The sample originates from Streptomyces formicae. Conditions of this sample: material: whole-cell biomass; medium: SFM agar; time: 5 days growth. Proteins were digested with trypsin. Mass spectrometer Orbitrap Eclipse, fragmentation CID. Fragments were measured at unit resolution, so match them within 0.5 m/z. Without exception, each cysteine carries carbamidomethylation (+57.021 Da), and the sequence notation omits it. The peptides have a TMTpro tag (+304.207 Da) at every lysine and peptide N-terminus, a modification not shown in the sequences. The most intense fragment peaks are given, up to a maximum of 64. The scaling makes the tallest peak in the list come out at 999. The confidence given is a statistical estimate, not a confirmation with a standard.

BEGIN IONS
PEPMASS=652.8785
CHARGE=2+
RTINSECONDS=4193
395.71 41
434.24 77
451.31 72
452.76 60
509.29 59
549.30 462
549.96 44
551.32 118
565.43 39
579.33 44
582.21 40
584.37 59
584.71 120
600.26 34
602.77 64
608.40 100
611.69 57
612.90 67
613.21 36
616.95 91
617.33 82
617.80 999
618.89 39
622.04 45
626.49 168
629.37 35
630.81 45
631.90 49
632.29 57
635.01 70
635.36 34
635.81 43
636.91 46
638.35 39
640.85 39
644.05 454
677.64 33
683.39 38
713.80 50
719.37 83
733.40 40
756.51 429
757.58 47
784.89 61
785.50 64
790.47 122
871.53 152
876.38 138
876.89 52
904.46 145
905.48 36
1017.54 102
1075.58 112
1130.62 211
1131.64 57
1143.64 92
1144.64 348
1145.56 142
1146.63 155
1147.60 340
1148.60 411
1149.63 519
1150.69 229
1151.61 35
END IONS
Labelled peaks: y7 756.51; y8 871.53; b1 434.24; b2 549.30; b4 719.37; b5 790.47; b6 904.46; b7 1017.54; b8 1130.62; precursor-H2O²⁺ 644.05; y7 13C 757.58; b6 13C 905.48; b8 13C 1131.64
Call: EDVAANLLR
Confidence: confident
PTMs: only the fixed ones
Monoisotopic mass: 1303.7421 Da
Protein match: Peptidase (KY5_1083, A0A291Q2Y9)
Protein positions: 692-700
Measured neutral mass: 1303.742 Da
Order not shown by the fragments: V3-A4